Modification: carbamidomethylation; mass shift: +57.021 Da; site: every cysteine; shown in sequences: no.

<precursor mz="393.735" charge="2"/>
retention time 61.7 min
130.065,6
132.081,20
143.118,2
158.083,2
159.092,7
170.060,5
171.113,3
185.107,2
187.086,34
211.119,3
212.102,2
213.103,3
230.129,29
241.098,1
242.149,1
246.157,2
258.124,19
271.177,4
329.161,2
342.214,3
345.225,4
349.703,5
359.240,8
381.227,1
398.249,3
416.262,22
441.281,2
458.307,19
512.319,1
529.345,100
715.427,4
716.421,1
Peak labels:
529.345 → y5
230.129 → a2
258.124 → b2
458.307 → y4
359.240 → y3
159.092 → imm W
349.703 → y6-NH3++
271.177 → y2-NH3
715.427 → y6
171.113 → internal-AV
398.249 → internal-AVAR
342.214 → y3-NH3
329.161 → b3
143.118 → internal-AV-CO
441.281 → y4-NH3
512.319 → y5-NH3
242.149 → internal-AVA
Call: AWAVARL
Est. probability: 0.98
Modified residues: none
Molecular formula: C37H59N11O8
Explained intensity: 66%
Measured neutral mass: 785.455 Da

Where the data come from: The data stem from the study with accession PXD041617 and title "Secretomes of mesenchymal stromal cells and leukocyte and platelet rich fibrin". Sample origin: Homo sapiens. Digestion protease: trypsin. Spectra from LTQ Orbitrap Elite, fragmentation method HCD.